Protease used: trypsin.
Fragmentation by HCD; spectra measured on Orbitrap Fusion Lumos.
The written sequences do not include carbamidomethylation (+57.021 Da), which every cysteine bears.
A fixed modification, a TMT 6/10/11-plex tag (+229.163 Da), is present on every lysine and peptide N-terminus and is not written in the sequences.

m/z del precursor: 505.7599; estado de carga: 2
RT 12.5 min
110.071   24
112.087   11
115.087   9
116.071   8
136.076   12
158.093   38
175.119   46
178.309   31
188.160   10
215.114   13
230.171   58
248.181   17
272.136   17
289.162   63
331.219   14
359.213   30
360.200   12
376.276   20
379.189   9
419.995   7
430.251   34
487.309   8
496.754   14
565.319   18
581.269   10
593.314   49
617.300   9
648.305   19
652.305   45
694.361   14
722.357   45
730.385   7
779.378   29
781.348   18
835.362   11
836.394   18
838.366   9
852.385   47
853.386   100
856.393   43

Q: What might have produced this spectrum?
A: EAYEGGR - 99%

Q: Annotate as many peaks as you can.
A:
175.119  y1+
289.162  y3+
581.269  y5+
652.305  y6+
359.213  b1+
430.251  b2+
593.314  b3+
722.357  b4+
779.378  b5+
836.394  b6+
158.093  y1-NH3+
215.114  y2-NH3+
272.136  y3-NH3+
331.219  a1+
565.319  a3+
694.361  a4+
496.754  parent-H2O++
112.087  imm(R-NH3)
136.076  imm(Y)
230.171  tag ion

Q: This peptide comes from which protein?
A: Uncharacterized protein T4M14.9 (T4M14.9, Q94HW0), residues 621 to 627; number of other genes with the same peptide: 4.

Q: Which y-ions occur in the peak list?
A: y1, y3, y5 and y6.

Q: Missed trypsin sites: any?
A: Zero.